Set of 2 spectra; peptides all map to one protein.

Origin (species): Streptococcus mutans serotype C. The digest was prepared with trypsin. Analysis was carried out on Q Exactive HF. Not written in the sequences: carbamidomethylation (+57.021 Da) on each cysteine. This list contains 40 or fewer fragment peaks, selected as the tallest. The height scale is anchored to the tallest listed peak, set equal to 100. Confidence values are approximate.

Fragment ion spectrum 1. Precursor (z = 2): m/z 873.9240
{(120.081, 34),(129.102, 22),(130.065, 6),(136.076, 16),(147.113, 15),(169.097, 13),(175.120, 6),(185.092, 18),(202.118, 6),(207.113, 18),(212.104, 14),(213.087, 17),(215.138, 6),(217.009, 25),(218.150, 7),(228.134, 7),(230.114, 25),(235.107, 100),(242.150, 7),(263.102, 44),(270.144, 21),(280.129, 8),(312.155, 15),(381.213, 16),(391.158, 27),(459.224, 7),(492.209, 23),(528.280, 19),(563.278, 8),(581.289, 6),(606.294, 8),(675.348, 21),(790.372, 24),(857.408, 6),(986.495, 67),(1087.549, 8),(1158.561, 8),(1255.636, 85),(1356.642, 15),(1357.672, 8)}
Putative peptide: DFQTPATPVDFFYAK, 0.99
Explained peaks: imm. F 120.081, y1-H2O 129.102, imm. Y 136.076, y1 147.113, int PA 169.097, int QT-CO 202.118, int QT-H2O 212.104, y2 218.150, int QT 230.114, a2 235.107, b2 263.102, int TPA 270.144, int PVD 312.155, y3 381.213, b3 391.158, int PVDF 459.224, b4 492.209, y4 528.280, int PATPVD 581.289, int PVDFF 606.294, y5 675.348, y6 790.372, y8 986.495, y9 1087.549, y11 1255.636

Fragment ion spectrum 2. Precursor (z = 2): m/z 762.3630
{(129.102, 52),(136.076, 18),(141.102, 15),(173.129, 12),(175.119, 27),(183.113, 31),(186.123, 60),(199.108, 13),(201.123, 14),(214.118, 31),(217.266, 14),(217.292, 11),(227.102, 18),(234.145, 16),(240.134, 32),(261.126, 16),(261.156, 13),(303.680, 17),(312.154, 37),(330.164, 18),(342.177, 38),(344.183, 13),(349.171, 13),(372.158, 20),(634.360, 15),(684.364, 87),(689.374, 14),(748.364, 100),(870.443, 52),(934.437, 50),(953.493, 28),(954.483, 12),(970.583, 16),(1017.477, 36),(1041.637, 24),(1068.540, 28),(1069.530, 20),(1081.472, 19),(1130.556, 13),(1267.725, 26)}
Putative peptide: VTELM(ox)WPM(ox)TVER, 0.99
Explained peaks: a2 173.129, y1 175.119, b2-H2O 183.113, b2 201.123, b3-H2O 312.154, b3 330.164, int TEL 344.183, y6-CH4SO 684.364, y6 748.364, y7-CH4SO 870.443, y7 934.437, y8-CH4SO 1017.477, y8 1081.472, y9-CH4SO 1130.556

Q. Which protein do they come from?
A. Phenylalanine--tRNA ligase beta subunit (pheT, A0AAX1K3I1).

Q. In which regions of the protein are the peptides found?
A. VTELMWPMTVER (536-547), DFQTPATPVDFFYAK (611-625).

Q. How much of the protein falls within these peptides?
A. Coverage = 27/801 residues = 3%.